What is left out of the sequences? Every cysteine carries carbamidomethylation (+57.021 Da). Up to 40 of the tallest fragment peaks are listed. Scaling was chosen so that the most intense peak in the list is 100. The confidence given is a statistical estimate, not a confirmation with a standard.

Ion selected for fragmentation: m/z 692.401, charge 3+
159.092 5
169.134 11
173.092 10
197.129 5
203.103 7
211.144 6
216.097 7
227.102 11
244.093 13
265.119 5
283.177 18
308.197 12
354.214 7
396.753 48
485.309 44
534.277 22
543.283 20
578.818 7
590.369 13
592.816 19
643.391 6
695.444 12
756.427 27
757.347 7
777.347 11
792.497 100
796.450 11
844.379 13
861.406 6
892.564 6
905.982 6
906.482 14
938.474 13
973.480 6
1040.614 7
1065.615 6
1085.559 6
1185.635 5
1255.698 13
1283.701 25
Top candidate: NELERDSKIVVPPLPGKAL
Chance of being right: 0.90
Elemental formula: C93H159N25O28
Matched intensity: 71%
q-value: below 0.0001
Protein match: Sorting nexin-12 (Snx12, O70493)
Protein positions: 80-98
Species: Mus musculus
Observed mass: 2074.181 Da
Assigned peaks: 485.31 [y5]; 695.44 [y7]; 792.50 [y8]; 396.75 [y8++]; 244.09 [b2]; 757.35 [b6]; 844.38 [b7]; 1085.56 [b9]; 543.28 [b9++]; 592.82 [b10++]; 1283.70 [b11]; 534.28 [b9-H2O++]; 216.10 [a2]; 1255.70 [a11]; 169.13 [VP-CO internal]; 197.13 [VP internal]; 211.14 [PL internal]; 283.18 [PGK internal]; 308.20 [PPL internal]; 354.21 [PGKA internal]; 590.37 [PPLPGK internal]

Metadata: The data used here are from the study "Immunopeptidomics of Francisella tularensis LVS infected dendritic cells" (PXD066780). The workflow contained no protease digestion step. Analysis was carried out on Q Exactive.